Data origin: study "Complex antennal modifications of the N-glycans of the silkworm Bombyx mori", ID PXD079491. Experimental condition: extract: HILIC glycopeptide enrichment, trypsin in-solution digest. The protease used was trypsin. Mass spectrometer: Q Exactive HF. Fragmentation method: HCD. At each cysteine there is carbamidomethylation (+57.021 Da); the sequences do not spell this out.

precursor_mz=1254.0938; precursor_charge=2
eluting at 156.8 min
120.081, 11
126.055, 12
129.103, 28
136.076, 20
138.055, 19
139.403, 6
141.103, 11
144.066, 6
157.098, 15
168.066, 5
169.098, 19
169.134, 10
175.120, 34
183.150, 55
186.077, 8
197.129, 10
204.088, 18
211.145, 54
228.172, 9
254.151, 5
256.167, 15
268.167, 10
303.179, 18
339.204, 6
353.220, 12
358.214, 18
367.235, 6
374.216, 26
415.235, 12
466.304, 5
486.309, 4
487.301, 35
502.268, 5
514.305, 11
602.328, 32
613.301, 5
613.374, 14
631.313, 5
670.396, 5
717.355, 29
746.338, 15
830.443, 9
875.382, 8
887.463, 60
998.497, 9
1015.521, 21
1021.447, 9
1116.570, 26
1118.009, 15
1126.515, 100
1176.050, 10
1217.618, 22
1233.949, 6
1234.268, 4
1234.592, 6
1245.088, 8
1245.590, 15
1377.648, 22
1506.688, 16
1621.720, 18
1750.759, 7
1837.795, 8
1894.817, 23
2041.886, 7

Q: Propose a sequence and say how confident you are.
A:
1. GVVPLFGSEDECTTQGLDDLAQR (confidence 99%)

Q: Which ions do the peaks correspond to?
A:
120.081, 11 F immonium
126.055, 12 ?
129.103, 28 a2
136.076, 20 ?
138.055, 19 ?
139.403, 6 ?
141.103, 11 ?
144.066, 6 ?
157.098, 15 b2
168.066, 5 ?
169.098, 19 ?
169.134, 10 internal VP-CO
175.120, 34 y1
183.150, 55 internal PL-CO
186.077, 8 ?
197.129, 10 internal VP
204.088, 18 ?
211.145, 54 internal PL
228.172, 9 a3
254.151, 5 ?
256.167, 15 b3
268.167, 10 ?
303.179, 18 y2
339.204, 6 ?
353.220, 12 b4
358.214, 18 internal PLF
367.235, 6 ?
374.216, 26 y3
415.235, 12 internal PLFG
466.304, 5 b5
486.309, 4 ?
487.301, 35 y4
502.268, 5 internal PLFGS
514.305, 11 ?
602.328, 32 y5
613.301, 5 ?
613.374, 14 b6
631.313, 5 internal PLFGSE
670.396, 5 b7
717.355, 29 y6
746.338, 15 ?
830.443, 9 y7
875.382, 8 ?
887.463, 60 y8
998.497, 9 y9-NH3
1015.521, 21 y9
1021.447, 9 y18++
1116.570, 26 y10
1118.009, 15 y20-NH3++
1126.515, 100 y20++
1176.050, 10 y21++
1217.618, 22 y11
1233.949, 6 ?
1234.268, 4 ?
1234.592, 6 ?
1245.088, 8 precursor-H2O++
1245.590, 15 precursor-NH3++
1377.648, 22 y12
1506.688, 16 y13
1621.720, 18 y14
1750.759, 7 y15
1837.795, 8 y16
1894.817, 23 y17
2041.886, 7 y18